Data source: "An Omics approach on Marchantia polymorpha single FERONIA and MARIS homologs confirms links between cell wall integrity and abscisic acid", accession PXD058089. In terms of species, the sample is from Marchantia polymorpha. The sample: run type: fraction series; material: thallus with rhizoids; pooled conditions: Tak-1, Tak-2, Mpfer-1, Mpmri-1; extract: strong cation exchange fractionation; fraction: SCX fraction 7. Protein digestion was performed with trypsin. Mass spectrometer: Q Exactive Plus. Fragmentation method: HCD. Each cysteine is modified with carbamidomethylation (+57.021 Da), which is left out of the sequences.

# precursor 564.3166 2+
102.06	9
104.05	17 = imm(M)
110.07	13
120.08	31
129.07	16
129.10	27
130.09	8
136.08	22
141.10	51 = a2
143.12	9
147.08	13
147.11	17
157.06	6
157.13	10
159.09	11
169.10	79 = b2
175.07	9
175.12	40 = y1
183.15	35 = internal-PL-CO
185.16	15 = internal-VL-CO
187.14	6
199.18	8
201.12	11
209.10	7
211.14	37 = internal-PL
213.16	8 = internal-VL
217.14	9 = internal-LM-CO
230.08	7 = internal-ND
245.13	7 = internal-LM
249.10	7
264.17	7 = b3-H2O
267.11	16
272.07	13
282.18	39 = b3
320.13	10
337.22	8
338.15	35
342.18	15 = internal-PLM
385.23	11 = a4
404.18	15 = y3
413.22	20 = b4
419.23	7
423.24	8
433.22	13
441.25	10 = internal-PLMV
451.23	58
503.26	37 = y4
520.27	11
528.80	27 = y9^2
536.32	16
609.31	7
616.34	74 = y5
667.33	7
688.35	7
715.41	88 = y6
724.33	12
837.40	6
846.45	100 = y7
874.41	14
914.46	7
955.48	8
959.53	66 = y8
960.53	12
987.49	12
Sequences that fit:
1) APLMVLVNDR (prob. 99%)
Modified residues: none; Chemical formula: C49H86N14O14S; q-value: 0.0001; Protein match: C-terminal processing peptidase (Mp_7g16940, A0AAF6C0K3); Location: 522-531; Protein's organism: Marchantia polymorpha; Observed mass: 1126.619 Da